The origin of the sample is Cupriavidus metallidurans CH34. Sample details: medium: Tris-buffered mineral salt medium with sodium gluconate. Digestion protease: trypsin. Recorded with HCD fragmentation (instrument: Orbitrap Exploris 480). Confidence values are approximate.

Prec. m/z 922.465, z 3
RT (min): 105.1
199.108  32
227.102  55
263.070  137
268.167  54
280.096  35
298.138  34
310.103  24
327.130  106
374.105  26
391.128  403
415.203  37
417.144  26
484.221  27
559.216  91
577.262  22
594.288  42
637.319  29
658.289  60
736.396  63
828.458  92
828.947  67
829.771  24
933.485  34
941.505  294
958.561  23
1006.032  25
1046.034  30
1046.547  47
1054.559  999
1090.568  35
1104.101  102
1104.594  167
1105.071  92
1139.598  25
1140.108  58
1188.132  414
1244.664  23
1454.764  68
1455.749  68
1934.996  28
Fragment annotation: y10+ 1090.568, y14++ 736.396, y16++ 828.458, y18++ 941.505, y19++ 1006.032, y20++ 1054.559, y21++ 1104.101, y22++ 1139.598, y23++ 1188.132, b2+ 263.070, b3+ 391.128, b5+ 559.216, b6+ 658.289, y14-NH3+ 1454.764, y20-NH3++ 1046.034, b3-CH4SO+ 327.130, b3-NH3+ 374.105, b6-CH4SO+ 594.288, internal-PE-CO 199.108, internal-PE 227.102, internal-PAV 268.167, internal-PEA 298.138, internal-PEPEAL 637.319, y21++ M+1 1104.594, y22++ M+1 1140.108
Matches:
- M[Oxidation]DQPAVPEPEALPAGRPSVTMAVVMR [90%]
Modifications: oxidation on M1; Theoretical neutral mass: 2764.3710 Da; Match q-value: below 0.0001; Protein: DUF3305 domain-containing protein (Rmet_2766, Q1LJN7); Protein positions: 1-26